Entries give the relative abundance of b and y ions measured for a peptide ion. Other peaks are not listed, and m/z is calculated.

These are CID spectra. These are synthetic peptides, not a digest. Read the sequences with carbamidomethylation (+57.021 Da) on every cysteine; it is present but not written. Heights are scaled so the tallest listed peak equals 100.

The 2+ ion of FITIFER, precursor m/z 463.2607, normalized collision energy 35
175.119,1 y1
261.160,32 b2
304.162,2 y2
333.184,2 y5^2
362.207,6 b3
389.727,1 y6^2
451.230,14 y3
475.292,2 b4
564.314,9 y4
622.360,1 b5
665.362,100 y5
751.403,1 b6
778.446,1 y6

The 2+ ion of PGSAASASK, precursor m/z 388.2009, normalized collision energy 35
147.113,11 y1
155.081,14 b2
232.129,4 y5^2
234.145,10 y2
242.114,18 b3
267.648,2 y6^2
311.164,100 y7^2
313.151,17 b4
339.674,24 y8^2
392.214,3 y4
463.251,29 y5
471.220,5 b6
534.288,18 y6
542.257,8 b7
621.320,29 y7
629.289,8 b8
678.342,45 y8

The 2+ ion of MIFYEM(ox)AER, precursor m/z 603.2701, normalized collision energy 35
175.119,1 y1
245.132,22 b2
304.162,3 y2
326.142,1 y5^2
375.199,4 y3
392.200,11 b3
407.674,1 y6^2
481.208,38 y7^2
522.234,7 y4
537.750,5 y8^2
555.264,5 b4
651.277,20 y5
684.306,3 b5
814.340,32 y6
831.342,3 b6
902.379,4 b7
961.408,100 y7
1031.421,6 b8
1074.492,3 y8

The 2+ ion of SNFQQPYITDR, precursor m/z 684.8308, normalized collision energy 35
202.082,2 b2
290.146,2 y2
334.174,1 y5^2
349.151,8 b3
382.701,1 y6^2
391.194,22 y3
446.730,1 y7^2
477.209,9 b4
504.278,6 y4
510.759,3 y8^2
584.293,24 y9^2
605.268,38 b5
641.315,4 y10^2
667.341,28 y5
702.321,2 b6
764.394,100 y6
865.384,3 b7
892.452,32 y7
978.468,16 b8
1020.511,14 y8
1079.516,2 b9
1167.579,4 y9
1194.543,2 b10

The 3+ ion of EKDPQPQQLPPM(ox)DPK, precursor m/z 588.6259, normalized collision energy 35
187.090,1 b3^2
244.166,19 y2
258.145,1 b2
302.144,1 y5^2
348.172,2 b6^2
350.670,16 y6^2
359.193,2 y3
373.172,3 b3
407.212,4 y7^2
412.201,2 b7^2
470.225,1 b4
471.242,4 y8^2
476.230,6 b8^2
532.772,30 b9^2
535.271,5 y9^2
581.299,6 b10^2
598.283,4 b5
603.281,5 y5
695.336,1 b6
696.353,9 y12^2
700.333,100 y6
703.343,1 b12^2
753.867,9 y13^2
760.856,18 b13^2
809.383,1 b14^2
813.417,8 y7
823.394,2 b7
941.476,6 y8
951.453,1 b8
1064.537,4 b9
1069.535,1 y9
1166.587,1 y10

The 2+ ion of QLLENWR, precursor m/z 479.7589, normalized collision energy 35
175.119,18 y1
242.150,19 b2
302.646,1 y4^2
355.234,12 b3
359.188,86 y5^2
361.198,49 y2
415.730,10 y6^2
475.241,63 y3
598.320,5 b5
604.284,100 y4
717.368,59 y5
784.399,4 b6
830.452,3 y6

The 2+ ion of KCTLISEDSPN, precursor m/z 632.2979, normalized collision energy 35
230.114,42 y2
289.133,2 b2
317.146,9 y3
352.194,1 b6^2
390.181,2 b3
432.173,4 y4
474.229,1 b8^2
503.265,13 b4
517.745,2 b9^2
561.215,10 y5
566.271,6 b10^2
616.349,100 b5
648.247,69 y6
703.381,14 b6
761.331,15 y7
832.423,14 b7
874.415,4 y8
947.450,16 b8
975.463,3 y9
1034.482,74 b9
1131.535,1 b10
1135.494,1 y10